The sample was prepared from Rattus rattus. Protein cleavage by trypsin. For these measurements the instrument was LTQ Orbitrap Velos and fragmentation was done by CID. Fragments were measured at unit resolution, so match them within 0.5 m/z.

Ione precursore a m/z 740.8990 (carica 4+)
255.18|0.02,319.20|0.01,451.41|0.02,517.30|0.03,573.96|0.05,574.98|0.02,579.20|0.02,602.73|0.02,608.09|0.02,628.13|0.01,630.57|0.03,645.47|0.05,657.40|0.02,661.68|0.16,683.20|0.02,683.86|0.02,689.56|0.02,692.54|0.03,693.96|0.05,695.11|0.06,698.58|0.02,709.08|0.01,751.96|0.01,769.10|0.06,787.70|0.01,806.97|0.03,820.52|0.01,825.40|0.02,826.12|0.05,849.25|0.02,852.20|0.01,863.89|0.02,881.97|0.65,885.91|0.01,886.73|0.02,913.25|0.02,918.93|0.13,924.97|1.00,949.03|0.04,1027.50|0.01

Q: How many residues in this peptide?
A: 22 residues long.

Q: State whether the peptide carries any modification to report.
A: Yes - acetylation on the N-terminus, oxidation on M1, an iTRAQ 8-plex tag on K11 and oxidation on M15.

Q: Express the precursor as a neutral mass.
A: It comes to 2959.567 Da, via (m/z − 1.00728) × 4.

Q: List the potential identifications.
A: [Acetyl]-M[Oxidation]EPAGLEQILK[iTRAQ8plex]ELLM[Oxidation]PDTERIR
P(correct): 99%

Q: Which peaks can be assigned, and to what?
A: 517.30 y8^2 | 573.96 y9^2 | 630.57 y10^2 | 695.11 y11^2 | 645.47 y13^3 | 683.20 y14^3 | 849.25 y19^3 | 881.97 y20^3 | 924.97 y21^3 | 918.93 y21-18^3 or y21-17^3

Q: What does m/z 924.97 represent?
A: m/z 924.97 is assigned as y21^3, that is, the last 21 residues (EPAGLEQILKELLMPDTERIR), charge 3+.

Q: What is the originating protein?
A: Importin 4 (Predicted), isoform CRA_b (Ipo4, A6KH24, Rattus norvegicus), residues 1 to 22.